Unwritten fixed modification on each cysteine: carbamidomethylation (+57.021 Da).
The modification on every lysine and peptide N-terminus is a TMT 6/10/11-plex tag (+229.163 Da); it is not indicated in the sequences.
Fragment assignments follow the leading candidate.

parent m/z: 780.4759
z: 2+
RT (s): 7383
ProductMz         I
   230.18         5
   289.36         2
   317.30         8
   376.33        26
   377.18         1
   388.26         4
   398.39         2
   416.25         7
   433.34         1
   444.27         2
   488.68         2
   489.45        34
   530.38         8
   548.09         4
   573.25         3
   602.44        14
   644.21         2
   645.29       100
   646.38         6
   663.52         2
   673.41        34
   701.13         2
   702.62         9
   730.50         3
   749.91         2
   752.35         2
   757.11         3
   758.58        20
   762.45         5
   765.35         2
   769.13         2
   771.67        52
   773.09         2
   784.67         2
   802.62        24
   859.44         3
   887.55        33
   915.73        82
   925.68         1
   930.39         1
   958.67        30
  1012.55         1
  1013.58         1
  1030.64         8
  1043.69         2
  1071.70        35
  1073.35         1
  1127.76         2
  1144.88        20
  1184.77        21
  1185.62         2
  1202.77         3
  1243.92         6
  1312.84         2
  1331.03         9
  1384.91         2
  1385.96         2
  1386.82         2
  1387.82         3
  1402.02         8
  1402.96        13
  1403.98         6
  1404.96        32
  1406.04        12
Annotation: 376.33 = y1; 489.45 = y2; 602.44 = y3; 673.41 = y4; 802.62 = y5; 915.73 = y6; 1030.64 = y7; 1144.88 = y8; 573.25 = y8^2; 1243.92 = y9; 317.30 = b1; 416.25 = b2; 530.38 = b3; 645.29 = b4; 758.58 = b5; 887.55 = b6; 958.67 = b7; 1071.70 = b8; 1184.77 = b9; 784.67 = y5-18; 388.26 = a2; 730.50 = a5; 859.44 = a6; 771.67 = parent-18^2; 377.18 = y1 isotope; 646.38 = b4 isotope; 1185.62 = b9 isotope
ID: SVNDIEAILK
Est. probability: 99%
Modified residues: only the fixed ones; Molecular formula: C64[13C]8H124N14[15N]2O21; Monoisotopic mass: 1558.9336 Da; Matched intensity: 79%; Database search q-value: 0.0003; From protein: Dynein heavy chain 17 (PAPYR_7802, A0ABQ8UEL3); Position in protein: 819-828; Residues whose order the peaks leave open: none

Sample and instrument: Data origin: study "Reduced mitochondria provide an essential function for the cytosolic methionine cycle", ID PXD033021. Origin (species): Paratrimastix pyriformis. The peptides come from proteins digested with trypsin. The spectra come from Orbitrap Fusion, and fragmentation was by CID. Fragment tolerance: 0.5 m/z.